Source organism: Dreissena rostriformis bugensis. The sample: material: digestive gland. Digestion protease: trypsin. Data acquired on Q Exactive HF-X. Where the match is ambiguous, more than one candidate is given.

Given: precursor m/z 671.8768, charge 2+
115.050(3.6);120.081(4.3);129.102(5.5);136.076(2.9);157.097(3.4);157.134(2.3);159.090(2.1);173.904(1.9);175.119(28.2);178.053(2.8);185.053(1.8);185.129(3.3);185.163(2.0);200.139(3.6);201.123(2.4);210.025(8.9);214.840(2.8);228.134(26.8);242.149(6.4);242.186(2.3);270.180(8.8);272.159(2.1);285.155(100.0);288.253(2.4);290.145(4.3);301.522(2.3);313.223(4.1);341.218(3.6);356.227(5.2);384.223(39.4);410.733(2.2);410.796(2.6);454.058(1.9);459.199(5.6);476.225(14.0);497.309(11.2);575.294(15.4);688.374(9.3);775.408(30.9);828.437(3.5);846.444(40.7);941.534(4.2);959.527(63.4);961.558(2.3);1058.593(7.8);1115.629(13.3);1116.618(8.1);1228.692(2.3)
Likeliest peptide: [Carbamyl]-ALGVLASLVWDR 90%
PTMs: carbamylation on the N-terminus
Elemental formula: C61H99N17O17
Theoretical neutral mass: 1341.7405 Da
Explained intensity: 87%
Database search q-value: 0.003
Protein match: Citrate synthase (DPMN_018783, A0A9D4NHY0)
Protein positions: 430-441
Precursor neutral mass: 1341.739 Da
Residues whose order the peaks leave open: none
Annotated peaks: 115.050 (b1), 129.102 (int(GV-CO)), 157.097 (int(GV)), 157.134 (int(LA-CO)), 159.090 (imm. W), 175.119 (y1), 185.129 (int(LA)), 200.139 (a2), 201.123 (int(SL)), 228.134 (b2), 270.180 (int(LGV)), 272.159 (int(LAS)), 285.155 (b3), 290.145 (y2), 341.218 (int(GVLA)), 356.227 (a4), 384.223 (b4), 459.199 (y3-NH3), 476.225 (y3), 497.309 (b5), 575.294 (y4), 688.374 (y5), 775.408 (y6), 828.437 (y7-H2O), 846.444 (y7), 959.527 (y8), 1058.593 (y9), 1115.629 (y10), 1228.692 (y11)